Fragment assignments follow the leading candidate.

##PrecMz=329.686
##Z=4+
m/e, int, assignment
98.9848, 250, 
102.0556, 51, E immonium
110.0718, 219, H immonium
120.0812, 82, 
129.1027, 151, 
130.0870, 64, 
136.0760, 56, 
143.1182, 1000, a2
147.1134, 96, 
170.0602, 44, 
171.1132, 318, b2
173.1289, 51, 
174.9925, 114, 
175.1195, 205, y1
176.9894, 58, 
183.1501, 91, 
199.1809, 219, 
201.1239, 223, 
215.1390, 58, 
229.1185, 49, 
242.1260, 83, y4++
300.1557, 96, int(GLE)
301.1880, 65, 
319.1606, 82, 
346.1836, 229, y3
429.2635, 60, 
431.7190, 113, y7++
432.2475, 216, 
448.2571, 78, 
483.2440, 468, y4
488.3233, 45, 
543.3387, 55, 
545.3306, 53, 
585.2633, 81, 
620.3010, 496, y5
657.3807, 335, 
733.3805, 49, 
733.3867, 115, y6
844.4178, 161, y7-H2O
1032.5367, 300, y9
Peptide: GIIGLEIHHGNR, probability 99%
Calculated monoisotopic mass: 1314.7157 Da; Intensity explained: 59%; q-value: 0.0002; From protein: Large ribosomal subunit protein uL6 alpha-beta domain-containing protein (SMACR_04274, A0A8S9A2S4); Location: 51-62; Organism: Sordaria macrospora; Residues whose order the peaks leave open: G1-I2, G4-L5, G10-N11

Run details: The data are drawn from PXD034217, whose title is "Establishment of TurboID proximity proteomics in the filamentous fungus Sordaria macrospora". Organism of origin: Sordaria macrospora. Proteolysis was carried out with trypsin. The instrument used was Q Exactive HF. Fragments with a clear isotope pattern were recalculated as singly charged ions.